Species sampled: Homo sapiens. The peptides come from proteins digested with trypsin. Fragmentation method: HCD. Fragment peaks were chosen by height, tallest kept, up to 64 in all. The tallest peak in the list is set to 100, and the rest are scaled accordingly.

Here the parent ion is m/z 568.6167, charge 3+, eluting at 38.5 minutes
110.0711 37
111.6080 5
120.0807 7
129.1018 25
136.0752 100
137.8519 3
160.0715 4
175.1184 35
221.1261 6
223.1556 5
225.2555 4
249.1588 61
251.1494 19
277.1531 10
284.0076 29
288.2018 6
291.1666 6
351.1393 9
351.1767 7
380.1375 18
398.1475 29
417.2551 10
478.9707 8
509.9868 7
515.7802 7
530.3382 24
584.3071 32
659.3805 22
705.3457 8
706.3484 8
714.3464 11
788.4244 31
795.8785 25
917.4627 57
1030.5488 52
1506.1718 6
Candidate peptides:
1. [Acetyl]-LYSMHLEEEINKR [99%]
Modifications: acetylation on the N-terminus
Mass error: -3.9 ppm
Cleavages seen: 8 of 12
Source protein: Peptide chain release factor 1-like, mitochondrial (MTRF1L, Q9UGC7)
Protein positions: 295-307
Residues the ladder does not order: L1-M4, N11-K12
Peak assignments:
mz,ion
110.0711,H immonium
136.0752,Y immonium
175.1184,y1
223.1556,int(HL-CO)
251.1494,int(HL)
291.1666,a2
417.2551,y3
515.7802,y8^2+
530.3382,y4
584.3071,y9^2+
659.3805,y5
788.4244,y6
917.4627,y7
1030.5488,y8